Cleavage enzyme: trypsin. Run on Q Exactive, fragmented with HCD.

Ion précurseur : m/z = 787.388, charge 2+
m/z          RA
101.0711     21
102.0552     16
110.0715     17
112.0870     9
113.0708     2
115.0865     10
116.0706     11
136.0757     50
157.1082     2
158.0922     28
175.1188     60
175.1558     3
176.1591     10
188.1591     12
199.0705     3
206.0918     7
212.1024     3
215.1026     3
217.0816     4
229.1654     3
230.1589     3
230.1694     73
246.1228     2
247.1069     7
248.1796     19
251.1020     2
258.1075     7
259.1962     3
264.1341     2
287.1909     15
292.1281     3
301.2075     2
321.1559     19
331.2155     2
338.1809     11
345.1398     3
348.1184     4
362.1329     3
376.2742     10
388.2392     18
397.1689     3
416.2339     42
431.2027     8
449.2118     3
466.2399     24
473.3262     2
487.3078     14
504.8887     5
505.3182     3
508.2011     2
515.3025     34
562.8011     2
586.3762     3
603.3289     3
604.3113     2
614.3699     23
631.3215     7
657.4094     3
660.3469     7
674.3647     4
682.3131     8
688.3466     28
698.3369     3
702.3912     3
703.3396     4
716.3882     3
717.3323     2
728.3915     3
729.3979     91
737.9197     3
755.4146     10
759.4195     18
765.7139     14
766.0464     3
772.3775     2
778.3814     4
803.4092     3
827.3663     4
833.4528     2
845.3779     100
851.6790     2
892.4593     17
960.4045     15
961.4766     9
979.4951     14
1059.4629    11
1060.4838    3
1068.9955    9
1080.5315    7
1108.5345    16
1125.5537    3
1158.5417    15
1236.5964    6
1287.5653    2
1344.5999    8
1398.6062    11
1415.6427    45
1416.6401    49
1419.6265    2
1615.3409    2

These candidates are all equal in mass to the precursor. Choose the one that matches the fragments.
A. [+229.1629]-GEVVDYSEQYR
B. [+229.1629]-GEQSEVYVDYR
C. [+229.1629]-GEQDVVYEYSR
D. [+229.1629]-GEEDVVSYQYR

A, peptide [+229.1629]-GEVVDYSEQYR. How many b and y ions does each candidate match? 17 for A, 8 for B, 6 for C and 9 for D.

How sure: 99%
Assigned peaks: 101.0711 [imm(Q)], 102.0552 [imm(E)], 112.0870 [imm(R-17)], 136.0757 [imm(Y)], 157.1082 [y_1-18], 158.0922 [y_1-17], 175.1188 [y_1], 199.0705 [SE-18 internal], 215.1026 [VD internal], 217.0816 [SE internal], 230.1694 [intact tag], 251.1020 [YS internal], 258.1075 [EQ internal], 259.1962 [a_1], 264.1341 [QY-28 internal], 287.1909 [b_1], 292.1281 [QY internal], 321.1559 [y_2-17], 338.1809 [y_2], 345.1398 [SEQ internal], 388.2392 [a_2], 416.2339 [b_2], 449.2118 [y_3-17], 466.2399 [y_3], 487.3078 [a_3], 508.2011 [YSEQ internal], 515.3025 [b_3], 586.3762 [a_4], 614.3699 [b_4], 682.3131 [y_5], 729.3979 [b_5], 778.3814 [p-18^2], 827.3663 [y_6-18], 845.3779 [y_6], 892.4593 [b_6], 960.4045 [y_7], 961.4766 [b_7-18], 979.4951 [b_7], 1059.4629 [y_8], 1108.5345 [b_8], 1158.5417 [y_9], 1236.5964 [b_9]